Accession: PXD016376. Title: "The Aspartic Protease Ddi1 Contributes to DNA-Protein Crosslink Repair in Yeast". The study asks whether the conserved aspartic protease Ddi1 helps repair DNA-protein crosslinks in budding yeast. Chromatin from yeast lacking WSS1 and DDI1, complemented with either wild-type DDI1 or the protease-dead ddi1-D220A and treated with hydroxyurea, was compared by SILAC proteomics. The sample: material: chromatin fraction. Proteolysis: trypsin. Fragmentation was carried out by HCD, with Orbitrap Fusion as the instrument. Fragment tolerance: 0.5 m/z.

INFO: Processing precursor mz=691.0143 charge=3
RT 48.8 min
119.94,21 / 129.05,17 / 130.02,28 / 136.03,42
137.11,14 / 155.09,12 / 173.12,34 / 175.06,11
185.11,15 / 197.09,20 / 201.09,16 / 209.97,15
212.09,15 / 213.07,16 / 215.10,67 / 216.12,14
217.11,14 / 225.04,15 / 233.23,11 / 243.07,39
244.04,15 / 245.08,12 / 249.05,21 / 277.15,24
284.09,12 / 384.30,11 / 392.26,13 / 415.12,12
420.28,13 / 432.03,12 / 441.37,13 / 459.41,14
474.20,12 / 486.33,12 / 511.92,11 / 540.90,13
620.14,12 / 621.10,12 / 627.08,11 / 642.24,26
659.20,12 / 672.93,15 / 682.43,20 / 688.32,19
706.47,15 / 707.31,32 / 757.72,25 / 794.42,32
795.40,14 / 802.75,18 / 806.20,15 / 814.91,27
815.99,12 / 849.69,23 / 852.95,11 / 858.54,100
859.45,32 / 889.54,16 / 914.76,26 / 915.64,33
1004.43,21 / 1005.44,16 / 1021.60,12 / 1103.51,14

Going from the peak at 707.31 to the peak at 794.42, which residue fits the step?
They sit 87.11 apart, and that matches serine (S) (residue mass 87.03).

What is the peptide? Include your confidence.
ELISDTEFDNLSSAEVR[Label:13C(6)15N(4)]K[Label:13C(6)15N(2)] 0.99

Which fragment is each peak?
y1 (155.09), y3 (420.28), y6 (707.31), y7 (794.42), y9 (1021.60), y13 2+ (757.72), y14 2+ (814.91), y15 2+ (858.54), b2 (243.07), b6 (659.20), y8-H2O (889.54), b2-H2O (225.04), a2 (215.10), immonium F (119.94), y7 13C (795.40)

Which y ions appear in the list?
y1, y3, y6, y7, y9, y13, y14 and y15.

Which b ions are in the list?
b2 and b6.